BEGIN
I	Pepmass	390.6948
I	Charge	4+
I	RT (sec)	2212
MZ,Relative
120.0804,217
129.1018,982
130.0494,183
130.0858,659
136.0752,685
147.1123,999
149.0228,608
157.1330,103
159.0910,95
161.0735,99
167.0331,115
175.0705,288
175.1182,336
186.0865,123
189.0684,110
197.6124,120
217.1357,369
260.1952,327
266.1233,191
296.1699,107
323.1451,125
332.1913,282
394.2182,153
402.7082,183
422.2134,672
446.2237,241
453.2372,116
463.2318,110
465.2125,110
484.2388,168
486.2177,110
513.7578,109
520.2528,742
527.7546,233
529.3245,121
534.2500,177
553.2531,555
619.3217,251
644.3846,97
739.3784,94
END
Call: DSLRPDHGQYMIK
Posterior probability: 90%
Modified residues: none
Chemical formula: C67H106N20O21S
Calculated mass: 1558.7562 Da
Error: -3.9 ppm
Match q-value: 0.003
Protein: Titin (Ttn, A2ASS6)
Protein's organism: Mus musculus
Measured neutral mass: 1558.750 Da
Order taken from the database: D1-S2, L3-H7, G8-M11
Peak assignments:
ion	m/z
y1	147.1123
y1-H2O	129.1018
immonium Y	136.0752
y1-NH3	130.0858
y2	260.1952
a2	175.0705
int(HGQ)	323.1451
y11(3+)	453.2372
y6	739.3784

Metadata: Organism: Mus musculus. The sample: strain: C57BL/6J; material: quadriceps muscle; extract: multiplexed kinase inhibitor bead enrichment. Proteolytic enzyme: trypsin. Fragment spectra were generated by HCD and measured on Q Exactive HF.